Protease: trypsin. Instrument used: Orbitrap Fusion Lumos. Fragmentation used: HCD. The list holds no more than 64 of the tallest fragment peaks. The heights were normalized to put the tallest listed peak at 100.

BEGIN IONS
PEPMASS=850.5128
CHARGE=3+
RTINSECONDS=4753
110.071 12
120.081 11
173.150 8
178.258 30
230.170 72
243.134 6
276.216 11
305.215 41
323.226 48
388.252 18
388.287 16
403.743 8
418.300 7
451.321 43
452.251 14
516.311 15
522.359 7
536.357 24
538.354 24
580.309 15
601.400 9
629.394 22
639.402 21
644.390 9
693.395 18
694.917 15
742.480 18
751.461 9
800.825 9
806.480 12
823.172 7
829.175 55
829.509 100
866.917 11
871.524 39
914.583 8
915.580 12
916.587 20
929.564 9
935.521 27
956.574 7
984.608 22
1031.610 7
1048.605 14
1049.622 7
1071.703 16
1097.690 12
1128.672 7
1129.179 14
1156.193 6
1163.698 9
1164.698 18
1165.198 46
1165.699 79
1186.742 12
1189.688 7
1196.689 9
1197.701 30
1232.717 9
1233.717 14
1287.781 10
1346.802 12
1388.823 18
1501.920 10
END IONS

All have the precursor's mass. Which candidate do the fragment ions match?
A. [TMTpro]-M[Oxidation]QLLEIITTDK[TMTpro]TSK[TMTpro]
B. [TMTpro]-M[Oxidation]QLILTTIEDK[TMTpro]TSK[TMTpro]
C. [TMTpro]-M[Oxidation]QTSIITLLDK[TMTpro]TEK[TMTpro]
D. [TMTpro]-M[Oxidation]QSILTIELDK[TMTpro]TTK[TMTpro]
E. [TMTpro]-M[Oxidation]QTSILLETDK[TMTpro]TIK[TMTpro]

A, that is, [TMTpro]-M[Oxidation]QLLEIITTDK[TMTpro]TSK[TMTpro].

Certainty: very likely, 90%
Annotated peaks:
- intact tag, 305.22
- y(1), 451.32
- b(1), 452.25
- b(2)-64, 516.31
- y(4)^2, 536.36
- y(2), 538.35
- b(2), 580.31
- b(3)-64, 629.39
- y(3), 639.40
- y(6)^2, 644.39
- b(3), 693.40
- y(7)^2, 694.92
- b(4)-64, 742.48
- y(8)^2, 751.46
- b(4), 806.48
- precursor-64^3, 829.18
- precursor-64^3 isotope, 829.51
- b(5)-64, 871.52
- b(5), 935.52
- b(6)-64, 984.61
- b(6), 1048.61
- y(4), 1071.70
- b(7)-64, 1097.69
- y(5), 1186.74
- y(6), 1287.78
- y(7), 1388.82
- y(8), 1501.92